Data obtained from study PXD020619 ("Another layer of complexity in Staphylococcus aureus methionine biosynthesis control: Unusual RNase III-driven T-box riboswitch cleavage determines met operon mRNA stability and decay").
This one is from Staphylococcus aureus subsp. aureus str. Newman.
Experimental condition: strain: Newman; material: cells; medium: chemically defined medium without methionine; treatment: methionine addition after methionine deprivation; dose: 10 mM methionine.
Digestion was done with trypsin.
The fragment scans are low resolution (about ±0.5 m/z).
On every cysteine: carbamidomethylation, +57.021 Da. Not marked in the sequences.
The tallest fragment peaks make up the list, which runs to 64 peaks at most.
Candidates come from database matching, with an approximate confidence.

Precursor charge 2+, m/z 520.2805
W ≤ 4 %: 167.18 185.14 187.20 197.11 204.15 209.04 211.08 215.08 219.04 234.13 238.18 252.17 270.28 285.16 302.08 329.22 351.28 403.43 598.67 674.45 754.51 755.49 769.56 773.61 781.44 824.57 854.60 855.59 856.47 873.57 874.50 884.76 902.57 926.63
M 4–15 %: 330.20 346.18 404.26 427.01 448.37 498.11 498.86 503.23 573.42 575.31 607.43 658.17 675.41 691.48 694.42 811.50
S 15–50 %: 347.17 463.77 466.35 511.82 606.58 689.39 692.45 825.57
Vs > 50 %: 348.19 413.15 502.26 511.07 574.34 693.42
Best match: LTK[Label:13C(6)15N(2)]DPEYR[Label:13C(6)15N(4)] (very high)
Modified residues: a heavy SILAC label on K3 and a heavy SILAC label on R8; Share of listed intensity explained: 59%; Bonds covered: 6 of 7; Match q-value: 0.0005; Neutral mass: 1038.546 Da; Order taken from the database: P5-E6
Fragment matches: 167.18 y1-H2O, 185.14 y1, 187.20 a2, 330.20 y2-H2O, 348.19 y2, 351.28 b3, 413.15 y6 2+, 448.37 b4-H2O, 463.77 y7 2+, 466.35 b4, 511.07 p-H2O 2+, 574.34 y4, 575.31 y4 13C, 674.45 b6-H2O, 675.41 b6-NH3, 689.39 y5, 692.45 b6, 825.57 y6, 926.63 y7